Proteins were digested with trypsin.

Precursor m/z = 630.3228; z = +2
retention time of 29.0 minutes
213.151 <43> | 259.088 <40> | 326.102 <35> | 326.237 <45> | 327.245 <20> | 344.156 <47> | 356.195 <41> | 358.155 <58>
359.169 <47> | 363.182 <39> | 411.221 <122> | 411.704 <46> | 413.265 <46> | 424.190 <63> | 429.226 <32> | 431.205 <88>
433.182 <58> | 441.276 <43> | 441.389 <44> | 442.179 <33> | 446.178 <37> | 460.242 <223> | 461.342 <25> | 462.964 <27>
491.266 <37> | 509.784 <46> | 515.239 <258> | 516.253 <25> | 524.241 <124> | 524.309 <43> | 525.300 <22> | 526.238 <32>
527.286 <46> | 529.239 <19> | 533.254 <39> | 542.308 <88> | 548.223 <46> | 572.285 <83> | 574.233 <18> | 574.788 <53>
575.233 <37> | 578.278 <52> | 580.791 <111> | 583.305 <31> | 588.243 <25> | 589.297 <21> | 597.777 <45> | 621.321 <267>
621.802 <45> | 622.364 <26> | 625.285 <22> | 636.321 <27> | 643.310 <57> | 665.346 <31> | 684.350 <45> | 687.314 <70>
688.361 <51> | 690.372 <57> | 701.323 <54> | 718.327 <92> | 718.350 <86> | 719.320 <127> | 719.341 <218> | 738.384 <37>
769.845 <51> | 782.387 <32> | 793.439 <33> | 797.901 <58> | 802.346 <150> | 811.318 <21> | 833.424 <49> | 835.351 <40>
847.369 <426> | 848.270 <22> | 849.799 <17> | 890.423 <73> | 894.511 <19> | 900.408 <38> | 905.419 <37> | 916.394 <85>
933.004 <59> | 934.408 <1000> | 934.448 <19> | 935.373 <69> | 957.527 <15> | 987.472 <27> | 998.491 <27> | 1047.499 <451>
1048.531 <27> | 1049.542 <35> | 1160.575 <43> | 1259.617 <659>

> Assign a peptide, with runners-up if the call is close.
1. VLLSEEEVDAR (secure, 99%)

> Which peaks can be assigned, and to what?
| m/z | ion |
|---|---|
| 460.242 | y4 |
| 589.297 | y5 |
| 718.327 | y6 |
| 847.369 | y7 |
| 424.190 | y7(2+) |
| 934.408 | y8 |
| 1047.499 | y9 |
| 524.241 | y9(2+) |
| 1160.575 | y10 |
| 580.791 | y10(2+) |
| 326.237 | b3 |
| 413.265 | b4 |
| 542.308 | b5 |
| 344.156 | y3-17 |
| 701.323 | y6-17 |
| 916.394 | y8-18 |
| 515.239 | y9-18(2+) |
| 572.285 | y10-17(2+) |
| 524.309 | b5-18 |
| 782.387 | b7-18 |
| 621.321 | prec-18(2+) |
| 621.802 | prec-17(2+) |
| 259.088 | internal-EE |

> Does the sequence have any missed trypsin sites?
Zero.

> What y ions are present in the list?
y4, y5, y6, y7, y8, y9 and y10.